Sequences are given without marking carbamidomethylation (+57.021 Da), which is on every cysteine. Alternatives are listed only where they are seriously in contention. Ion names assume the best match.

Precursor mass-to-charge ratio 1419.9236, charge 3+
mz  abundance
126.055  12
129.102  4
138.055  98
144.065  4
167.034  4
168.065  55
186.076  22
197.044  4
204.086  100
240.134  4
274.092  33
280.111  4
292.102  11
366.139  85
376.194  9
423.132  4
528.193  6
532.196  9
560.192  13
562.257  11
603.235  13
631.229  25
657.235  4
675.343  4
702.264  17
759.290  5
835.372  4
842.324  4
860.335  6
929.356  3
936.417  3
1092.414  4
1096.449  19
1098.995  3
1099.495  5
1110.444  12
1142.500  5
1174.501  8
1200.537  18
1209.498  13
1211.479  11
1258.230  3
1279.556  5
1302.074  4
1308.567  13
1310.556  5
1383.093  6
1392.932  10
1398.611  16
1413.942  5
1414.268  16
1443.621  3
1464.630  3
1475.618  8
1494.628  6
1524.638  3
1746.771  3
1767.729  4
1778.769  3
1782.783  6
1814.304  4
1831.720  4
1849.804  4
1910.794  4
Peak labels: 376.19 = y4 | 562.26 = y6 +GE | 675.34 = y7 +L | 835.37 = y8 +C | 936.42 = y9 +T | 1096.45 = y10 +C | 1211.48 = y11 +D | 1310.56 = y12 +V | 1831.72 = y16 | 1174.50 = y20 2+ | 1475.62 = y25 2+ | 1778.77 = y31 2+ | 1849.80 = y33 2+ +AA | 423.13 = b3 +CFD | 560.19 = b4 +H | 631.23 = b5 +A | 702.26 = b6 +A | 759.29 = b7 +G | 860.34 = b8 +T | 1209.50 = b11 +SYV | 1308.57 = b12 +V | 1494.63 = b14 +GE | 1910.79 = b17 +TWE | 1767.73 = y16-CH4SO | 1142.50 = y20-CH4SO 2+ | 1443.62 = y25-CH4SO 2+ | 1746.77 = y31-CH4SO 2+ | 842.32 = b8-H2O | 929.36 = b9-H2O | 1092.41 = b10-H2O | 280.11 = a2 | 532.20 = a4 | 603.24 = a5 | 1413.94 = precursor-H2O 3+ | 1414.27 = precursor-NH3 3+
Best hit: CFDHAAGTSYVVGETWEKPYQGWMM(+15.99)VDCTCLGEGSGR, 0.50; or CFDHAAGTSYVVGETWEKPYQGWM(+15.99)MVDCTCLGEGSGR, 0.40
These differ only in where the modification sits.
Protein match: Fibronectin (FN1, P02751)
Position in protein: 186-222
Taxon: Homo sapiens

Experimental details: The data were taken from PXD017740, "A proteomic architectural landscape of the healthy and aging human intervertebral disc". Sample: Homo sapiens. Sample details: material: intervertebral disc; extract: 4M guanidine hydrochloride extract, tryptic peptides; fraction: high pH reversed-phase fraction 2. Proteins were digested with trypsin. Instrument: Orbitrap Fusion Lumos (fragmentation by HCD).